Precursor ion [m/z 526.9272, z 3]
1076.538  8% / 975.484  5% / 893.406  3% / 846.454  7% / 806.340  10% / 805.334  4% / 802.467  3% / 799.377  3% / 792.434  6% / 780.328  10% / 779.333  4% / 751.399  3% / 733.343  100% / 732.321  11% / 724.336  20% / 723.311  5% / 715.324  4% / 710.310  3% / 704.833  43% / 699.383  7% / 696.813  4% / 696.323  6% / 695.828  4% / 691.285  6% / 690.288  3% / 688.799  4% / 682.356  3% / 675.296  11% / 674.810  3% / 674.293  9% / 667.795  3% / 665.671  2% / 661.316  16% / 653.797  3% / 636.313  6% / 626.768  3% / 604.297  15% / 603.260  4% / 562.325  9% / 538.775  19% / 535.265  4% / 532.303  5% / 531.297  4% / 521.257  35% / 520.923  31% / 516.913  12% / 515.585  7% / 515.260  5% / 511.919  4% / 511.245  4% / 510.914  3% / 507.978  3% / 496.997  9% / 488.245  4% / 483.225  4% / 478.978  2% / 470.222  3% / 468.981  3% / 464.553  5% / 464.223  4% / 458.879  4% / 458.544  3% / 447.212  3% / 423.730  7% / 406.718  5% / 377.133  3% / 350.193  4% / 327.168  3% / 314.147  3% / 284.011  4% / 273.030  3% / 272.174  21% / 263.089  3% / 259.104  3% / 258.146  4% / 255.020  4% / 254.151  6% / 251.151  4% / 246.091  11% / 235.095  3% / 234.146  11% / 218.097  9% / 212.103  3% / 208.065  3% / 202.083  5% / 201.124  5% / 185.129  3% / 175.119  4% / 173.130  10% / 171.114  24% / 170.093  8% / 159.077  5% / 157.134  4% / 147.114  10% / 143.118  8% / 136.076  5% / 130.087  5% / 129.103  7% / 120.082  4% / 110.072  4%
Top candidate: LGSNMTEFHSQISK
Assignment confidence: very strong, 99%
Mass error: +5.7 ppm | Source protein: Cytoplasmic dynein 1 heavy chain 1 (DYNC1H1, Q14204) | Observed mass: 1577.760 Da | Residues whose order the peaks leave open: S10-I12
Peak annotations: 110.072 imm. H, 120.082 imm. F, 129.103 y1-H2O, 130.087 y1-NH3, 143.118 a2, 147.114 y1, 171.114 b2, 173.130 IS-CO internal, 201.124 IS internal, 202.083 SN internal, 218.097 NM-CO internal, 234.146 y2, 246.091 NM internal, 258.146 b3, 259.104 GSN internal, 350.193 y6++, 423.730 y7++, 470.222 y12+++, 488.245 y8++, 520.923 prec-H2O+++, 521.257 prec-NH3+++, 538.775 y9++, 562.325 y5, 604.297 y10++, 661.316 y11++, 682.356 y6-NH3, 695.828 y12-H2O++, 696.323 y12-NH3++, 699.383 y6, 704.833 y12++, 724.336 y13-H2O++, 733.343 y13++, 846.454 y7, 975.484 y8, 1076.538 y9

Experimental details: The origin of the sample is Homo sapiens. Fragmentation technique: HCD.